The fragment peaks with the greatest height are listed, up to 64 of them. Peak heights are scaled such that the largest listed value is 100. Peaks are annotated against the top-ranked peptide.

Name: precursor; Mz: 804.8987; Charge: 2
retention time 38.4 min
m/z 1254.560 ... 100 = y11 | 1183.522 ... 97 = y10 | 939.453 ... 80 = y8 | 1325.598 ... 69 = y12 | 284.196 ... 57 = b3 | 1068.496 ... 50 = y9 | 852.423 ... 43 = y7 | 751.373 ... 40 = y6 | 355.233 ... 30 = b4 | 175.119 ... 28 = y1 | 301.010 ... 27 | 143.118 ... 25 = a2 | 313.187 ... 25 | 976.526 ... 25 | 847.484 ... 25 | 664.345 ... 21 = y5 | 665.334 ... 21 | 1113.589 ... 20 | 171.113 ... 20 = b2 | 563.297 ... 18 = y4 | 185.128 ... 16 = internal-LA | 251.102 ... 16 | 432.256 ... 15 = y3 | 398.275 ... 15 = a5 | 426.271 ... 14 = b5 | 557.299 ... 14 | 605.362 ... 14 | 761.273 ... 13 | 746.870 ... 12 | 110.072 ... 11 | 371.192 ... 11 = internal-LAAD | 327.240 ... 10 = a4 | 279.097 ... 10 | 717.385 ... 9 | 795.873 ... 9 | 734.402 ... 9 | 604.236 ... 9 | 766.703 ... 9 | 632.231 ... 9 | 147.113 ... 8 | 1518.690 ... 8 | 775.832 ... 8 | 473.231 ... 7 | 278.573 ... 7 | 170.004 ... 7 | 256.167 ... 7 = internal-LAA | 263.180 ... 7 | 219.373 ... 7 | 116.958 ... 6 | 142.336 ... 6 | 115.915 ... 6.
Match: GILAADESTSTMGK(lac)R
Confidence: probable, 90%
Calculated mass: 1607.7825 Da | Error: +0.2 ppm | Explained intensity: 68% | Bond coverage: 12 of 14 | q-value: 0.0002 | Observed mass: 1607.783 Da | Residues whose order the peaks leave open: G1-I2, G13-K14

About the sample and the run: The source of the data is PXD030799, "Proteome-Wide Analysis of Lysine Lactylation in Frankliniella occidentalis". Biological source: Frankliniella sp. BIOUG14947-G11. The protease here was trypsin. For these measurements the instrument was Q Exactive HF and fragmentation was done by HCD.